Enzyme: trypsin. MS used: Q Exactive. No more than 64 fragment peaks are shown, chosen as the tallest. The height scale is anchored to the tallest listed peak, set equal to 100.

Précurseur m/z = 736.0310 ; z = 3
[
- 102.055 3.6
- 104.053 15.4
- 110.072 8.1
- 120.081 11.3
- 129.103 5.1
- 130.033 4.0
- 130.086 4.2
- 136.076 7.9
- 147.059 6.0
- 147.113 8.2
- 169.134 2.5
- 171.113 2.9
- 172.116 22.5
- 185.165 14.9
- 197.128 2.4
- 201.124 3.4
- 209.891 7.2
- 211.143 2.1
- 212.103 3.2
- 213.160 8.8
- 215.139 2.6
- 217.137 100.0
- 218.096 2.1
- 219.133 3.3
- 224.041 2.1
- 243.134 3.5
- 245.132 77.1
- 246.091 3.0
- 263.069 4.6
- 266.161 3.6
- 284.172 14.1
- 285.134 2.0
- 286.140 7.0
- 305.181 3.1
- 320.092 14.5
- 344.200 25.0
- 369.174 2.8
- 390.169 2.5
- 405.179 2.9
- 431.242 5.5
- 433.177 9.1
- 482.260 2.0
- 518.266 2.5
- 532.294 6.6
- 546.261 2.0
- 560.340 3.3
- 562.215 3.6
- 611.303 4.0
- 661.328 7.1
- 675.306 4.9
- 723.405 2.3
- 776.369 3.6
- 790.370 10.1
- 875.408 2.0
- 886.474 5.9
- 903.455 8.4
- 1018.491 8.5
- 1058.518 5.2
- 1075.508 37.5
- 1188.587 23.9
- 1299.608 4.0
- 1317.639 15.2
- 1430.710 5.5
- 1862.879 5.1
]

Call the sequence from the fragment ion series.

The neutral mass of the precursor (m/z 736.0310, 3+) is 2205.071 Da.

For the y series, read from the C-terminus and start from water plus a proton (19.018):
y1 147.113: +128.095 = K
y2 284.172: +137.059 = H
y3 431.242: +147.070 = F
y4 532.294: +101.052 = T
y5 661.328: +129.034 = E
y6 790.370: +129.042 = E
y7 903.455: +113.085 = L/I
y9 1075.508: +172.053 = tentatively D + G, order unknown
y11 1317.639: +242.131 = tentatively E + L/I, or K + N, order unknown
y12 1430.710: +113.071 = L/I
y(n) 1862.879: +432.169 = an unresolved gap
From the final y ion to the whole peptide (MH+): 343.20 = an unresolved gap

The b series is read from the N-terminus and starts from a proton (1.007):
b2 245.132: +244.125 = tentatively F + P, or L/I + M, order unknown
b3 344.200: +99.068 = V
b(n) 776.369: +432.169 = an unresolved gap
b(n) 1018.491: +242.122 = tentatively E + L/I, or K + N, order unknown
b(n) 1188.587: +170.096 = tentatively A + V, or G + L/I, order unknown

The complement of y 1317.639 lies 129.04 from b 1018.491: E
The complement of y 1075.508 lies 113.09 from b 1018.491: L/I
The complement of y 1075.508 lies 57.01 from b 1188.587: G
The complement of y 903.455 lies 115.04 from b 1188.587: D

That gives <gap 244.125>V<gap 432.169>LELGDLEETFHK; these steps do not settle the rest. Any L could be I.

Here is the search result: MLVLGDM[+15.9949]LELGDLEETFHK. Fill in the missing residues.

ML weighs 244.125, for the gap of 244.125.
LGDM[+15.9949] weighs 432.168, for the gap of 432.169.
Peptide mass: 2205.070 Da (calculated).

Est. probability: 0.99
Peak labels: 147.113 is y1, 284.172 is y2, 431.242 is y3, 532.294 is y4, 661.328 is y5, 790.370 is y6, 903.455 is y7, 1075.508 is y9, 1317.639 is y11, 1430.710 is y12, 875.408 is y15^2+, 1862.879 is y16, 245.132 is b2, 344.200 is b3, 776.369 is b7, 1018.491 is b9, 1188.587 is b11, 129.103 is y1-H2O, 130.086 is y1-NH3, 266.161 is y2-H2O, 1299.608 is y11-H2O, 217.137 is a2, 171.113 is int. LG, 185.165 is int. LV-CO, 213.160 is int. LV, 215.139 is int. LE-CO, 243.134 is int. LE, 263.069 is int. DM[+15.9949], 285.134 is int. FH, 286.140 is int. LGD, 320.092 is int. GDM[+15.9949], 390.169 is int. M[+15.9949]LE, 433.177 is int. LGDM[+15.9949], 102.055 is immonium E, 104.053 is immonium M, 110.072 is immonium H, 120.081 is immonium F